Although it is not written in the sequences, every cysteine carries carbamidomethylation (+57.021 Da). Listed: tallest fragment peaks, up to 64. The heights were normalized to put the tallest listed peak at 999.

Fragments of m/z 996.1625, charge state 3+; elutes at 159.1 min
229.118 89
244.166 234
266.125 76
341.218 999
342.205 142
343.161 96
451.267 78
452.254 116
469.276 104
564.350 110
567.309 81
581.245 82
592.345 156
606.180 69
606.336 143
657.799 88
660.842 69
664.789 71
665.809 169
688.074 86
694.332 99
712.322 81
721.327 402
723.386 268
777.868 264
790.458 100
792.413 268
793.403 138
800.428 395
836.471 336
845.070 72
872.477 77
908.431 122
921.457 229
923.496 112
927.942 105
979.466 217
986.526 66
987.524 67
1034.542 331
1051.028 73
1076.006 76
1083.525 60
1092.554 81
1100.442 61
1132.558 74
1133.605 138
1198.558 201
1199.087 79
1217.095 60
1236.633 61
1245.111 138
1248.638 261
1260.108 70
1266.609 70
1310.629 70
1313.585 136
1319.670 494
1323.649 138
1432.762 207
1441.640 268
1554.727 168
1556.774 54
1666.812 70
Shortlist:
1. IDILHMLSCDDQLLADVLEWHQPPK (high)
Mods: only the fixed ones
Calculated mass: 2985.4728 Da
Precursor error: -2.4 ppm
Order not shown by the fragments: I1-D2, P24-K25
Peak annotations:
229.118 89 b2
244.166 234 y2
266.125 76 internal HQ
341.218 999 y3
342.205 142 b3
343.161 96 ?
451.267 78 y4-H2O
452.254 116 y4-NH3
469.276 104 y4
564.350 110 a5
567.309 81 y9(2+)
581.245 82 internal EWHQ
592.345 156 b5
606.180 69 ?
606.336 143 y5
657.799 88 ?
660.842 69 ?
664.789 71 ?
665.809 169 ?
688.074 86 ?
694.332 99 ?
712.322 81 b12-H2O(2+)
721.327 402 b12(2+)
723.386 268 b6
777.868 264 b13(2+)
790.458 100 ?
792.413 268 y6
793.403 138 ?
800.428 395 ?
836.471 336 b7
845.070 72 ?
872.477 77 ?
908.431 122 ?
921.457 229 y7
923.496 112 b8
927.942 105 ?
979.466 217 ?
986.526 66 ?
987.524 67 ?
1034.542 331 y8
1051.028 73 ?
1076.006 76 y18(2+)
1083.525 60 b9
1092.554 81 ?
1100.442 61 ?
1132.558 74 y19(2+)
1133.605 138 y9
1198.558 201 b10
1199.087 79 ?
1217.095 60 ?
1236.633 61 ?
1245.111 138 ?
1248.638 261 y10
1260.108 70 ?
1266.609 70 y21(2+)
1310.629 70 ?
1313.585 136 b11
1319.670 494 y11
1323.649 138 b22(2+)
1432.762 207 y12
1441.640 268 b12
1554.727 168 b13
1556.774 54 ?
1666.812 70 ?

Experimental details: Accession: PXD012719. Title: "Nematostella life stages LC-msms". The origin of the sample is Nematostella vectensis. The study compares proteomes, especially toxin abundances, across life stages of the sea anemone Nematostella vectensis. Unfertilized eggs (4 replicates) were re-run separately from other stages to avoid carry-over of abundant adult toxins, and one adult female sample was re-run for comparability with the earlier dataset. The protease here was trypsin. Instrument: Q Exactive, HCD.